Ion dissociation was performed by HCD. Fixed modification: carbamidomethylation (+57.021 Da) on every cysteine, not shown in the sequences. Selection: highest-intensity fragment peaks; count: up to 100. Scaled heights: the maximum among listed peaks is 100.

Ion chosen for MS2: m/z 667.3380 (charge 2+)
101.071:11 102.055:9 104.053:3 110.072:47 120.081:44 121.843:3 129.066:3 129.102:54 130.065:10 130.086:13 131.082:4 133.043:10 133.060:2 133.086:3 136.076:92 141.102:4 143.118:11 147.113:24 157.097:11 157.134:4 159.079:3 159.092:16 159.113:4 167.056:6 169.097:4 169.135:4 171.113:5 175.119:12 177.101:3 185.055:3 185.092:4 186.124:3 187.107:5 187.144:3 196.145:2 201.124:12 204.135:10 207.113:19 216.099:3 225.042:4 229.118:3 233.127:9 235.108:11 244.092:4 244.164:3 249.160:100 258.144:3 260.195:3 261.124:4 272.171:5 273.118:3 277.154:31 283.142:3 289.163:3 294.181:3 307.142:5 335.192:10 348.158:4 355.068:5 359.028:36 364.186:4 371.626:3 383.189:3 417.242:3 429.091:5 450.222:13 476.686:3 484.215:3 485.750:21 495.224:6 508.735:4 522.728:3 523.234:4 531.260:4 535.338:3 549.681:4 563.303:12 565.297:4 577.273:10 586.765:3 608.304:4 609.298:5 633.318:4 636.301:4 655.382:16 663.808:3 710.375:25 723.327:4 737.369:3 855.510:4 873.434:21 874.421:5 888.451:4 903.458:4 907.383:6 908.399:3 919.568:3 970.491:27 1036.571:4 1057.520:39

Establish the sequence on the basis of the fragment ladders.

Precursor neutral mass is 1332.661 Da (m/z 667.3380, charge state 2+).

y series from the C-terminal end, starting value H2O + H+ (19.018):
y1 147.113: +128.095 = K
y3 335.192: +188.079 = possibly G + M, or S + T
y4 450.222: +115.030 = maybe D
y5 563.303: +113.081 = L/I
y6 710.375: +147.072 = F
y7 873.434: +163.059 = Y
y8 970.491: +97.057 = P
y9 1057.520: +87.029 = S
Last y ion to whole peptide (MH+): 276.15 = possibly L/I + Y

b series, N-terminal end first, starting from the mass of a proton (1.007):
b2 277.154: +276.147 = possibly L/I + Y
b3 364.186: +87.032 = S

That gives [gap 276.147]SPYFL[gap 115.030][gap 188.079]K; these steps do not settle the rest. L is written for L/I.

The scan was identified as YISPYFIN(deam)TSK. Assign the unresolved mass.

276.147 Da is YI, whose residues add up to 276.147.
115.030 Da is N(deam), whose residues add up to 115.027.
188.079 Da is TS, whose residues add up to 188.080.
Calculated mass 1332.660 Da; observed 1332.661 Da.

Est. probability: 99%
Peak annotations: 147.113 = y1 | 335.192 = y3 | 450.222 = y4 | 563.303 = y5 | 710.375 = y6 | 873.434 = y7 | 970.491 = y8 | 485.750 = y8(2+) | 1057.520 = y9 | 277.154 = b2 | 364.186 = b3 | 129.102 = y1-H2O | 130.086 = y1-NH3 | 249.160 = a2 | 157.097 = int SP-CO | 185.092 = int SP | 201.124 = int IS | 229.118 = int IN(deam) | 233.127 = int PY-CO | 261.124 = int PY | 348.158 = int SPY | 495.224 = int SPYF | 636.301 = int PYFIN(deam) | 120.081 = imm F | 136.076 = imm Y